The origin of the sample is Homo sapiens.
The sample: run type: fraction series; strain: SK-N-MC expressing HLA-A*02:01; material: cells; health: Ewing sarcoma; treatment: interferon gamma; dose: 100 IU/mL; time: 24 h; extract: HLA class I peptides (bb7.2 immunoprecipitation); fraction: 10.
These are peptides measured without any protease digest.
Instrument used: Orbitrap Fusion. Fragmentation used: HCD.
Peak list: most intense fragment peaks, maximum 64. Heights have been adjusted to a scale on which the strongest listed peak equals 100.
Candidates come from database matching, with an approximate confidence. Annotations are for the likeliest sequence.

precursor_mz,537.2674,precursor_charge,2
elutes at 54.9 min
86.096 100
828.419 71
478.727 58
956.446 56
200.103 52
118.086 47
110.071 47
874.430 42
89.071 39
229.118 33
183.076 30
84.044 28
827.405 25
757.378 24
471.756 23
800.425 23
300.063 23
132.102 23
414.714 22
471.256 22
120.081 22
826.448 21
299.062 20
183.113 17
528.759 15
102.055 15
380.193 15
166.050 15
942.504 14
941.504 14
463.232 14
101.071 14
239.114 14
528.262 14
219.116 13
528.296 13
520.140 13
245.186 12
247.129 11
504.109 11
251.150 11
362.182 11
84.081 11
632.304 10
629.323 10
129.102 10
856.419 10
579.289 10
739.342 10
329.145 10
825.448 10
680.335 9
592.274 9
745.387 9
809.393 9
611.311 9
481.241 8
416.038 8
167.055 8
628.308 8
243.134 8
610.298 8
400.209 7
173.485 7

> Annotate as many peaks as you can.
118.086 = y1, 247.129 = y2, 632.304 = y5, 745.387 = y6, 874.430 = y7, 200.103 = b2, 329.145 = b3, 579.289 = b5, 680.335 = b6, 827.405 = b7, 956.446 = b8, 478.727 = b8^2, 229.118 = y2-18, 856.419 = y7-18, 183.076 = b2-17, 809.393 = b7-18, 528.262 = precursor-18^2, 239.114 = int. HT, 243.134 = int. EL, 251.150 = int. LH, 362.182 = int. ELH-18, 380.193 = int. ELH, 481.241 = int. ELHT, 84.044 = imm(E-18), 86.096 = imm(L/I), 101.071 = imm(Q), 102.055 = imm(E), 110.071 = imm(H), 120.081 = imm(F), 528.759 = precursor-18^2 13C

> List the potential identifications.
AQELHTFEV, secure, 99%

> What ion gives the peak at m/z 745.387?
The signal at m/z 745.387 is annotated y6: the last 6 residues (LHTFEV), charge 1+.